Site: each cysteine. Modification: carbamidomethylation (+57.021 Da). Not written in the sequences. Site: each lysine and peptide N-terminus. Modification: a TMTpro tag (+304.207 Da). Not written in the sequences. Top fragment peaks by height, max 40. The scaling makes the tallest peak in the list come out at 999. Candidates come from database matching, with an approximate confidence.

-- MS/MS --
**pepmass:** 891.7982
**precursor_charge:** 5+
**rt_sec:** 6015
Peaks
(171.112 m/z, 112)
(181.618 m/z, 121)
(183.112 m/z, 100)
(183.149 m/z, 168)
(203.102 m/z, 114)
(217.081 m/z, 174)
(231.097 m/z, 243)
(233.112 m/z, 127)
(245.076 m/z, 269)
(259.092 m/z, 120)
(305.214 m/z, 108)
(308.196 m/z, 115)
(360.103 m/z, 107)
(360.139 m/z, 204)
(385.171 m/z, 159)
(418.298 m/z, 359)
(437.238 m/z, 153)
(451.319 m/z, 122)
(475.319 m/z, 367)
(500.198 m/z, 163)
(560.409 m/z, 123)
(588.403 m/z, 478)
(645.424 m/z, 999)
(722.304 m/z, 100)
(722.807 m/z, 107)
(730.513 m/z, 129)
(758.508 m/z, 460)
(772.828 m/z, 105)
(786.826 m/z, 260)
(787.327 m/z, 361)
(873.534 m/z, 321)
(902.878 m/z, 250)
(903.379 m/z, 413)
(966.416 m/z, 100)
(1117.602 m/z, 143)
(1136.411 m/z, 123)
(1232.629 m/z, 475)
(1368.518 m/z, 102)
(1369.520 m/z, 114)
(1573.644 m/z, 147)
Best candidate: LGLGIDEDDPTADDTSAAVTEEMPPLEGDDDTSRMEEVD
P(correct): 90%
Elemental formula: C176[13C]7H289N43[15N]2O79S2
Calculated mass: 4453.9597 Da
Precursor mass error: -1.1 ppm
Backbone bonds with an ion: 12 of 38
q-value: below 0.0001
Fragment annotation: 171.112: int. GL; 203.102: int. TE-CO; 217.081: int. DT; 231.097: int. TE; 233.112: y2; 245.076: int. DE; 259.092: int. EE; 305.214: intact tag; 308.196: int. PPL; 360.103: int. DED; 360.139: int. TEE; 385.171: int. DPTA; 418.298: b1; 437.238: int. PPLE; 475.319: b2; 500.198: int. PTADD; 560.409: a3; 588.403: b3; 645.424: b4; 730.513: a5; 758.508: b5; 873.534: b6; 902.878: y16++; 903.379: y16++ isotope; 966.416: y8; 1117.602: b8; 1232.629: b9; 1368.518: y12; 1369.520: y12 isotope

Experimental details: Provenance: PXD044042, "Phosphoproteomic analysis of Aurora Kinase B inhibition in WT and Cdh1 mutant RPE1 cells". organism=Homo sapiens. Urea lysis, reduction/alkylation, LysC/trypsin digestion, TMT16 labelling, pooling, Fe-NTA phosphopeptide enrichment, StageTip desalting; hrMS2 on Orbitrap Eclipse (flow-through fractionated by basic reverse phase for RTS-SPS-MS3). Sample details: strain: RPE1; material: cells; tmt mix: wild type and Cdh1 mutant, barasertib and untreated. Protease used: trypsin. Spectra were acquired by HCD fragmentation; the instrument was Orbitrap Eclipse.